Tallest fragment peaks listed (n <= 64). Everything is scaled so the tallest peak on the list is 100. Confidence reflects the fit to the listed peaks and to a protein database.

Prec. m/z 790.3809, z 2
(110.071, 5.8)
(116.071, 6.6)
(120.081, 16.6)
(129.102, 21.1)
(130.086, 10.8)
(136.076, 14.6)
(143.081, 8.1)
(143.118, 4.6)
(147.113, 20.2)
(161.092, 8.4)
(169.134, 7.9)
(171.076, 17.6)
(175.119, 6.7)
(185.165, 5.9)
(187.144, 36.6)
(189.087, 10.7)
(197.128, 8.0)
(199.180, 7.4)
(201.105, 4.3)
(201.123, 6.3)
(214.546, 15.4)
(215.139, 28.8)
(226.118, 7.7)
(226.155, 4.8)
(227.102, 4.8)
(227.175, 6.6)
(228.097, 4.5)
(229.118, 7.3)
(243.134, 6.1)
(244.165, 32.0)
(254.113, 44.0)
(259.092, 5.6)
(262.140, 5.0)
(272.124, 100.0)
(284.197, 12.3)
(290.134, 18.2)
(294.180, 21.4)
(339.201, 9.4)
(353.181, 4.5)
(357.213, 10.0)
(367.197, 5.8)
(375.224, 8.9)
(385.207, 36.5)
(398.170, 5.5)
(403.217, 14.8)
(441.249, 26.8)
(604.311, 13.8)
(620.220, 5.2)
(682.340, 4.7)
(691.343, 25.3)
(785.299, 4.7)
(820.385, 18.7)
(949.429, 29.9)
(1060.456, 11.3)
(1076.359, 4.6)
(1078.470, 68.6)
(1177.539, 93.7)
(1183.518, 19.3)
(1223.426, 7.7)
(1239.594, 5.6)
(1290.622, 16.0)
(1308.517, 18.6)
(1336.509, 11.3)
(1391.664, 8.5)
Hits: {"STTIVEEESYFFK": "confident"}
Chemical formula: C73H106N14O25
Error: +1.2 ppm
Share of listed intensity explained: 71%
Neutral mass: 1578.747 Da
Fragment annotation: 120.081 Imm-F | 129.102 y1-18 | 130.086 y1-17 | 136.076 Imm-Y | 147.113 y1 | 161.092 a2 | 171.076 b2-18 | 187.144 int TI-28 | 189.087 b2 | 197.128 int TI-18 | 201.123 int VE-28 | 215.139 int TI | 229.118 int VE | 259.092 int EE | 262.140 a3 | 272.124 b3-18 | 290.134 b3 | 294.180 y2 | 375.224 a4 | 385.207 b4-18 | 398.170 int SYF | 403.217 b4 | 441.249 y3 | 604.311 y4 | 691.343 y5 | 820.385 y6 | 949.429 y7 | 1060.456 y8-18 | 1078.470 y8 | 1177.539 y9 | 1290.622 y10 | 1391.664 y11

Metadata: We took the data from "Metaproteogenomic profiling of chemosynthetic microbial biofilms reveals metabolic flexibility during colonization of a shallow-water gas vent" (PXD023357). Recorded for this sample: organism: microbial mat metagenome (Epsilon- and Gammaproteobacteria); material: filamentous microbial biofilm; setting: shallow-water marine gas vent, about 3 m depth; extract: total protein, Laemmli buffer and urea, in-gel trypsin digest; method: label-free nanoLC-MS/MS, C18, Q Exactive HF, data-dependent acquisition. The protein sample was treated with trypsin for digestion.